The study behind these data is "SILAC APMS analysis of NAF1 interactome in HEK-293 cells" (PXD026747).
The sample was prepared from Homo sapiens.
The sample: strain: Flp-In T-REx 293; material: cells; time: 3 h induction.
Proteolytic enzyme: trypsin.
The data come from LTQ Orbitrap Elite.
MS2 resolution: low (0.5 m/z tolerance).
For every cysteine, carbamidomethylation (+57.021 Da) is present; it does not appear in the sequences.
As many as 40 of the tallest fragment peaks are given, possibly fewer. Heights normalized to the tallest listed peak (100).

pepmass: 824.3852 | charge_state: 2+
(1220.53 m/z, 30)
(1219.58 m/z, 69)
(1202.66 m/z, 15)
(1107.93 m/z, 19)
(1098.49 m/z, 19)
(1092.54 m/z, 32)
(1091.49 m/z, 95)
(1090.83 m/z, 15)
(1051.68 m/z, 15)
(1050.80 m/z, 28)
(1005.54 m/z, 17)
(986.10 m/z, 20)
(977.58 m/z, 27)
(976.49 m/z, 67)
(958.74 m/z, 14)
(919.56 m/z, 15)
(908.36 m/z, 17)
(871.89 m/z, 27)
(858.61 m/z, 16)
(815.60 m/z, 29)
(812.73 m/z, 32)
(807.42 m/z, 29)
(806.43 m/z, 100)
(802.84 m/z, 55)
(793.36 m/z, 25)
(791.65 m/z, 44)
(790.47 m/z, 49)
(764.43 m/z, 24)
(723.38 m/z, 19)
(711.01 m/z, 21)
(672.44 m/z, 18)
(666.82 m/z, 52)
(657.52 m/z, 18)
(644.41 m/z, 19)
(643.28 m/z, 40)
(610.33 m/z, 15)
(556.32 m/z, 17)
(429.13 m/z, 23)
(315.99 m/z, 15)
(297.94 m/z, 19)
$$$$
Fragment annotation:
1091.49  y9
1219.58  y10
976.49  y8
666.82  y11++
790.47  y6
643.28  y5
1220.53  y10 isotope
815.60  p-H2O++
977.58  y8 isotope
429.13  b4
644.41  y5 isotope
723.38  y12++
672.44  b6
1005.54  b9
556.32  y4
919.56  y7
610.33  y10++
Peptide candidates:
- DSLLQDGEFSM(+15.99)DLR(+6.02), probability 99%
Mods: oxidation on M11 and a heavy SILAC label on R14
Formula: C62[13C]6H108N18O27S
Calculated mass: 1646.7553 Da
Mass error: +0.3 ppm
Cleavages seen: 9 of 13
Measured neutral mass: 1646.756 Da